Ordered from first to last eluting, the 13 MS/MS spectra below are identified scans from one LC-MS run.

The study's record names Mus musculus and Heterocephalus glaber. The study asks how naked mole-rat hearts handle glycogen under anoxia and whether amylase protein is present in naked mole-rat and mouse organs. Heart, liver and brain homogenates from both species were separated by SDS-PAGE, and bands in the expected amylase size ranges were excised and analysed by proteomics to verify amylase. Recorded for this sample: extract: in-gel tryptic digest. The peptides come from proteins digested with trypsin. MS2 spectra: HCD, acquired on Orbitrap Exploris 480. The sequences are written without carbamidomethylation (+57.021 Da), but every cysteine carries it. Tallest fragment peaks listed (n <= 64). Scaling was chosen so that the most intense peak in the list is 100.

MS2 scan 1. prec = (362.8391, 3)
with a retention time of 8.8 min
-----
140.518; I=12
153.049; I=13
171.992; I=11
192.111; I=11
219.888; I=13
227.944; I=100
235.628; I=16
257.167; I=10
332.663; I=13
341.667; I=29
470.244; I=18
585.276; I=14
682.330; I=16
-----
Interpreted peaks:
m/z 192.111: y3^2
m/z 235.628: y4^2
m/z 332.663: y6-H2O^2
m/z 341.667: y6^2
m/z 470.244: y4
m/z 585.276: y5
m/z 682.330: y6
Possible sequences:
- M[Oxidation]VASPDSHAR 90%
PTMs: oxidation on M1
Formula: C43H71N15O16S
Error: +2.8 ppm
Cleavages seen: 4 of 9
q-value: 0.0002
Neutral mass: 1085.495 Da
Order not fixed by the main ion series: M1-S4, H8-R10

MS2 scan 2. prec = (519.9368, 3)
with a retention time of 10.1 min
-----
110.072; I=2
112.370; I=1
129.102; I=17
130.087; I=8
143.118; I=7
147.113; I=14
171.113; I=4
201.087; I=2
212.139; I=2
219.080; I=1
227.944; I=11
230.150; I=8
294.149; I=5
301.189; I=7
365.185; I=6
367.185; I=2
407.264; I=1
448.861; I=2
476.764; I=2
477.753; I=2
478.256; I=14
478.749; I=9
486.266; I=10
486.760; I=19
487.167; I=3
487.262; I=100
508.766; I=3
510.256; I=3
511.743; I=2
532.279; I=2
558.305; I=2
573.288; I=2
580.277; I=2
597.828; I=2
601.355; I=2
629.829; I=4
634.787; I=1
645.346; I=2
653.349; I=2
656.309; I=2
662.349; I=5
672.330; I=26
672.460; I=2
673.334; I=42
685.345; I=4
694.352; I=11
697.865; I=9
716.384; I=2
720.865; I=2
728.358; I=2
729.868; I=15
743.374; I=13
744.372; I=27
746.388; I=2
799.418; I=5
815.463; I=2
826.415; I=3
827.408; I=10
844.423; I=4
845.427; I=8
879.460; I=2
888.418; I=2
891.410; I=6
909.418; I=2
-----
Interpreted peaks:
m/z 110.072: imm(H)
m/z 129.102: y1-H2O
m/z 130.087: y1-NH3
m/z 143.118: a2
m/z 147.113: y1
m/z 171.113: b2
m/z 230.150: y2-CH4SO
m/z 294.149: y2
m/z 476.764: y8-CH4SO^2
m/z 508.766: y8^2
m/z 573.288: y9^2
m/z 597.828: y10-CH4SO^2
m/z 629.829: y10^2
m/z 662.349: y5-NH3
m/z 685.345: y11-H2O^2
m/z 694.352: y11^2
m/z 697.865: y12-CH4SO^2
m/z 720.865: y12-H2O^2
m/z 729.868: y12^2
m/z 815.463: y7-CH4SO
m/z 879.460: y7
Possible sequences:
- VAEIEHAEKEKM[Oxidation]K 99%
PTMs: oxidation on M12
Formula: C66H112N18O23S
Error: +1.1 ppm
Cleavages seen: 8 of 12
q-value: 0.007
Neutral mass: 1556.789 Da
Order not fixed by the main ion series: A7-K11
Probably co-isolated: RLTDADAM[Oxidation]K/2 at m/z 518.76, with y3 365.185, b4 486.266, b6 672.330, b7 743.374

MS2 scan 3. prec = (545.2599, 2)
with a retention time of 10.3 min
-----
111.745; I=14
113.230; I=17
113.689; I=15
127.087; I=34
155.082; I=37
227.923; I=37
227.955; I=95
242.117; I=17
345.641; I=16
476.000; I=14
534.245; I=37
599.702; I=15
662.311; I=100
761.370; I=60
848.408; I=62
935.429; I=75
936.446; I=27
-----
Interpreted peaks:
m/z 127.087: a2
m/z 155.082: b2
m/z 242.117: b3
m/z 534.245: y4
m/z 662.311: y5
m/z 761.370: y6
m/z 848.408: y7
m/z 935.429: y8
Possible sequences:
- GPSSVQCQAR 99%
PTMs: only the fixed ones
Formula: C42H72N16O16S
Error: +1.8 ppm
Cleavages seen: 5 of 9
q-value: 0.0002
Neutral mass: 1088.505 Da
Order not fixed by the main ion series: G1-P2, C7-R10

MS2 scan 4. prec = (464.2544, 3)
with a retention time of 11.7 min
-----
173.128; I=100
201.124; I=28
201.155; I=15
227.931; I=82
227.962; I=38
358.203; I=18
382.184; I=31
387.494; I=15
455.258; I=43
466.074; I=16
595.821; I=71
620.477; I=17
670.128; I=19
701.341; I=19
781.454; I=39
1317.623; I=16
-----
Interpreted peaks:
m/z 173.128: a2
m/z 201.124: b2
m/z 358.203: y4
m/z 455.258: y5
m/z 595.821: y12^2
m/z 781.454: y8
Possible sequences:
- SLASNHPKTPPGGK 90%
PTMs: none
Formula: C60H99N19O19
Error: +3.5 ppm
Cleavages seen: 4 of 13
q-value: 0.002
Neutral mass: 1389.741 Da
Order not fixed by the main ion series: S1-L2, A3-H6, P7-T9, P11-K14

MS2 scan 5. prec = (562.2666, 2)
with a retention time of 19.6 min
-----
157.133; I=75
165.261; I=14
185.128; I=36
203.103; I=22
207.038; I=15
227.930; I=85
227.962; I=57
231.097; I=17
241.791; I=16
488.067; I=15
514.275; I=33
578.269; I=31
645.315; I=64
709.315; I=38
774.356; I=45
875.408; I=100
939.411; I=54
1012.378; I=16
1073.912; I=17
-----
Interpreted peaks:
m/z 157.133: a2
m/z 185.128: b2
m/z 514.275: y4-CH4SO
m/z 578.269: y4
m/z 645.315: y5-CH4SO
m/z 709.315: y5
m/z 774.356: y6-CH4SO
m/z 875.408: y7-CH4SO
m/z 939.411: y7
Possible sequences:
- ALTEMQQM[Oxidation]R 85%
- none of these 15%
PTMs: oxidation on M8
Formula: C44H78N14O16S2
Error: +2.2 ppm
Cleavages seen: 3 of 8
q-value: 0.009
Neutral mass: 1122.519 Da
Order not fixed by the main ion series: A1-L2, T3-E4, Q6-R9

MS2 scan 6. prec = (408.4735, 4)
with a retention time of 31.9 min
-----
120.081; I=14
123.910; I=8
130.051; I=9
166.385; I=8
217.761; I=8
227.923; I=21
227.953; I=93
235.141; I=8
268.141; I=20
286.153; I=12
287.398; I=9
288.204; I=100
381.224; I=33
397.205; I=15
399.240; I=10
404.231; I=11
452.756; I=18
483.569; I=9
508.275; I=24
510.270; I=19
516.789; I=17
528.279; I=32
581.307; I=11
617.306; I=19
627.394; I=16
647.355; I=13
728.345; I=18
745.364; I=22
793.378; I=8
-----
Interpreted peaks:
m/z 120.081: imm(F)
m/z 268.141: b2-H2O
m/z 286.153: b2
m/z 288.204: y2
m/z 381.224: b3-H2O
m/z 399.240: b3
m/z 452.756: y7^2
m/z 508.275: y8-NH3^2
m/z 510.270: b4-H2O
m/z 516.789: y8^2
m/z 528.279: b4
m/z 581.307: b5-H2O
m/z 647.355: y5
Possible sequences:
- ERLEAQTRPFDIR 99%
PTMs: none
Formula: C70H115N23O22
Error: +3.8 ppm
Cleavages seen: 7 of 12
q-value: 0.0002
Neutral mass: 1629.865 Da
Order not fixed by the main ion series: E1-R2, T7-R8, P9-D11, I12-R13

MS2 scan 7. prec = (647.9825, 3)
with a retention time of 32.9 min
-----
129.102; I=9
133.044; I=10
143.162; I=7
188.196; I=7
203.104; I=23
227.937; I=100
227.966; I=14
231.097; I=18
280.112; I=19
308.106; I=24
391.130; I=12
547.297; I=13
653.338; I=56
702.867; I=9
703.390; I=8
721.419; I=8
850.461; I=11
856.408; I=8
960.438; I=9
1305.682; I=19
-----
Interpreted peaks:
m/z 129.102: y1-H2O
m/z 133.044: imm(C(cam))
m/z 203.104: a2
m/z 231.097: b2
m/z 280.112: internal CF-CO
m/z 308.106: internal CF
m/z 391.130: b3
m/z 547.297: y9^2
m/z 653.338: y11^2
m/z 702.867: y12^2
m/z 721.419: y6
m/z 850.461: y7
m/z 856.408: y14^2
m/z 1305.682: y11
Possible sequences:
- TECFVPDDKEEFVKAK 90%
PTMs: only the fixed ones
Formula: C86H132N20O29S
Error: +3.4 ppm
Cleavages seen: 7 of 15
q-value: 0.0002
Neutral mass: 1940.926 Da
Order not fixed by the main ion series: T1-E2, P6-D7, D8-K9, E11-K16

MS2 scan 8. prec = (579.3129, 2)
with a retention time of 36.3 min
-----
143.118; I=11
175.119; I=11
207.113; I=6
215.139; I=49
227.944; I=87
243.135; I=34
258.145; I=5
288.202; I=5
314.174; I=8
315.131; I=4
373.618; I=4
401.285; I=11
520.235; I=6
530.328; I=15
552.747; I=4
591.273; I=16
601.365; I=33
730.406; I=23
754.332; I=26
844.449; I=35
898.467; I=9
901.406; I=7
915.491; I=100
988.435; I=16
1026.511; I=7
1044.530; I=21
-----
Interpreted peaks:
m/z 175.119: y1
m/z 215.139: a2
m/z 243.135: b2
m/z 288.202: y2
m/z 314.174: b3
m/z 315.131: internal EAN
m/z 401.285: y3
m/z 530.328: y4
m/z 601.365: y5
m/z 730.406: y6
m/z 844.449: y7
m/z 898.467: y8-NH3
m/z 915.491: y8
m/z 1026.511: y9-H2O
m/z 1044.530: y9
Possible sequences:
- LEANEAELLR 99%
PTMs: none
Formula: C49H84N14O18
Error: +2.1 ppm
Cleavages seen: 9 of 9
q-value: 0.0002
Neutral mass: 1156.611 Da
Order not fixed by the main ion series: none

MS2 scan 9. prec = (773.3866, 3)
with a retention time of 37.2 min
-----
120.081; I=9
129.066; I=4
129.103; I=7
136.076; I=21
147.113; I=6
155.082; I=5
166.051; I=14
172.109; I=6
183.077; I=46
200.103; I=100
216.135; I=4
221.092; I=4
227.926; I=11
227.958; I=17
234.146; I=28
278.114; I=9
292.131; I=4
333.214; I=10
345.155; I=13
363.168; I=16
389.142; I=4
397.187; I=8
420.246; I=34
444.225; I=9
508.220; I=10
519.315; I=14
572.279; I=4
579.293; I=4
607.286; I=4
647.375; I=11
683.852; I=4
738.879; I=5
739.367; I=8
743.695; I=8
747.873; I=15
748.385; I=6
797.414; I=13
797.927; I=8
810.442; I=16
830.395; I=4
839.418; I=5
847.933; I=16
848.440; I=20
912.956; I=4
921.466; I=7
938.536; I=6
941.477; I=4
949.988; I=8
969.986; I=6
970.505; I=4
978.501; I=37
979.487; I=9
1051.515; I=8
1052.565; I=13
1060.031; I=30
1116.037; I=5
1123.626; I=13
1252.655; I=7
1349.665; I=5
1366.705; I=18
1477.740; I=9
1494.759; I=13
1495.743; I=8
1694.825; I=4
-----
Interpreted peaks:
m/z 120.081: imm(F)
m/z 129.103: y1-H2O
m/z 136.076: imm(Y)
m/z 147.113: y1
m/z 172.109: a2
m/z 183.077: b2-NH3
m/z 200.103: b2
m/z 216.135: y2-H2O
m/z 221.092: internal YG
m/z 234.146: y2
m/z 278.114: internal YGG
m/z 292.131: internal QY
m/z 333.214: y3
m/z 345.155: b3-H2O
m/z 363.168: b3
m/z 420.246: y4
m/z 519.315: y5
m/z 647.375: y6
m/z 683.852: y12^2
m/z 738.879: y13-H2O^2
m/z 739.367: y13-NH3^2
m/z 747.873: y13^2
m/z 797.414: y14^2
m/z 810.442: y7
m/z 839.418: y15-NH3^2
m/z 847.933: y15^2
m/z 848.440: y15^2 isotope
m/z 912.956: y16-NH3^2
m/z 921.466: y16^2
m/z 938.536: y8
m/z 941.477: y17-NH3^2
m/z 949.988: y17^2
m/z 969.986: y18-NH3^2
m/z 978.501: y18^2
m/z 1051.515: y19-NH3^2
m/z 1052.565: y9
m/z 1060.031: y19^2
m/z 1123.626: y10
m/z 1252.655: y11
m/z 1349.665: y12-NH3
m/z 1366.705: y12
m/z 1477.740: y13-NH3
m/z 1494.759: y13
Possible sequences:
- AQYGGFTVQNEANKYQVSVSK 99%
PTMs: none
Formula: C102H156N28O34
Error: +1.8 ppm
Cleavages seen: 19 of 20
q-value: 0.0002
Protein: Fibrinogen beta chain (Fgb, G5BML3)
Protein positions: 341-361
Neutral mass: 2317.138 Da
Order not fixed by the main ion series: A1-Q2

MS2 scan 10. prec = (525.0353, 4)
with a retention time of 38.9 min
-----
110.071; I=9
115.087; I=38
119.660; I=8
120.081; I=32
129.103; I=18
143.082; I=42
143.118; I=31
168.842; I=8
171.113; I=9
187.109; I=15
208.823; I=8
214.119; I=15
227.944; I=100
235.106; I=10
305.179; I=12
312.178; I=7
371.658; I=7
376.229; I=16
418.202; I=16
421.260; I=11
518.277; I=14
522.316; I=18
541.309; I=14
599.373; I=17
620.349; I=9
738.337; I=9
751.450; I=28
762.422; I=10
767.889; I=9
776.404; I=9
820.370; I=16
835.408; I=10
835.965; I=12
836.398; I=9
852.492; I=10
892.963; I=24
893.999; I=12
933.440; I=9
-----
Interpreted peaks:
m/z 110.071: imm(H)
m/z 115.087: a2
m/z 120.081: imm(F)
m/z 129.103: y1-H2O
m/z 143.082: b2
m/z 214.119: b3
m/z 305.179: y3
m/z 376.229: y7^2
m/z 541.309: y5
m/z 751.450: y7
m/z 852.492: y8
m/z 892.963: y16^2
Possible sequences:
- AAAVDFTARNDITPLHVASK 90%
PTMs: none
Formula: C92H149N27O29
Error: +5.1 ppm
Cleavages seen: 7 of 19
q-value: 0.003
Neutral mass: 2096.112 Da
Order not fixed by the main ion series: D5-I12, P14-L15, H16-V17, A18-K20

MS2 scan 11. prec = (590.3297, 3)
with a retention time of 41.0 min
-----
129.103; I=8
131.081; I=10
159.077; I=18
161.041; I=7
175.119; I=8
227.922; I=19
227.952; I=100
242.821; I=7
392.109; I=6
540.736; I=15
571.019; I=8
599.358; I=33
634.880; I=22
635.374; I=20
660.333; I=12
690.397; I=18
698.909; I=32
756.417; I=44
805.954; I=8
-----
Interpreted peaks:
m/z 131.081: a2
m/z 159.077: b2
m/z 175.119: y1
m/z 599.358: y11^2
m/z 634.880: y12^2
m/z 690.397: y13-NH3^2
m/z 698.909: y13^2
m/z 756.417: y14^2
m/z 805.954: y15^2
Possible sequences:
- SAVDQAGGAQIVIDRLR 90%
PTMs: none
Formula: C74H129N25O25
Error: +4.6 ppm
Cleavages seen: 6 of 16
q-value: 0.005
Neutral mass: 1767.967 Da
Order not fixed by the main ion series: S1-A2, G7-L16

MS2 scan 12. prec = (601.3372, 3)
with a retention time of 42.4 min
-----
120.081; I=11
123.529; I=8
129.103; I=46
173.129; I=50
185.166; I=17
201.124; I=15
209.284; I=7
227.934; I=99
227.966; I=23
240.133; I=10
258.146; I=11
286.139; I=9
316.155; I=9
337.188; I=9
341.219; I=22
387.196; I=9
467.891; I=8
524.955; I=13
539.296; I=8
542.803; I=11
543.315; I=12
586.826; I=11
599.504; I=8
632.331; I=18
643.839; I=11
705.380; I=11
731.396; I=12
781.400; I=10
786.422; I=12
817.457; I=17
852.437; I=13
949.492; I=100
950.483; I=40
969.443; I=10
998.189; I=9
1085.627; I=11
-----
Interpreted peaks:
m/z 120.081: imm(F)
m/z 185.166: a2
m/z 286.139: internal VGE
m/z 341.219: b3
m/z 539.296: y9^2
m/z 632.331: y11^2
m/z 731.396: y13^2
m/z 781.400: y6
m/z 786.422: y14-H2O^2
m/z 852.437: y7
m/z 949.492: y8
Possible sequences:
- VLQVVGEKPAFSFQPR 90%
PTMs: none
Formula: C84H132N22O22
Error: +0.6 ppm
Cleavages seen: 6 of 15
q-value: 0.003
Neutral mass: 1800.990 Da
Order not fixed by the main ion series: V1-Q3, G6-E7, F11-R16

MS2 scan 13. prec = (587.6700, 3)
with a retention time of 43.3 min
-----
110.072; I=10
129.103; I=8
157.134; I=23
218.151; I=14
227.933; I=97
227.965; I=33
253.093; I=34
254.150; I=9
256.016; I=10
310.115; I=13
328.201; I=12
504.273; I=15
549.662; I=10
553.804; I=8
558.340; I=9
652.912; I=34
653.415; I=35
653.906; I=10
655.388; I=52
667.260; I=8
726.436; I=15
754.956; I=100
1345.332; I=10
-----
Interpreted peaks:
m/z 110.072: imm(H)
m/z 253.093: b2
m/z 254.150: internal VPG
m/z 310.115: b3
m/z 328.201: y7^2
m/z 504.273: b9^2
m/z 553.804: b10^2
m/z 558.340: y6
m/z 652.912: y13^2
m/z 653.415: y13^2 isotope
m/z 655.388: y7
m/z 726.436: y14^2
m/z 754.956: y15^2
Possible sequences:
- DHGFPVRVVVPGVVGAR 90%
PTMs: none
Formula: C80H129N25O20
Error: +2.0 ppm
Cleavages seen: 6 of 16
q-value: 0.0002
Neutral mass: 1759.988 Da
Order not fixed by the main ion series: D1-H2, P5-V9, G12-R17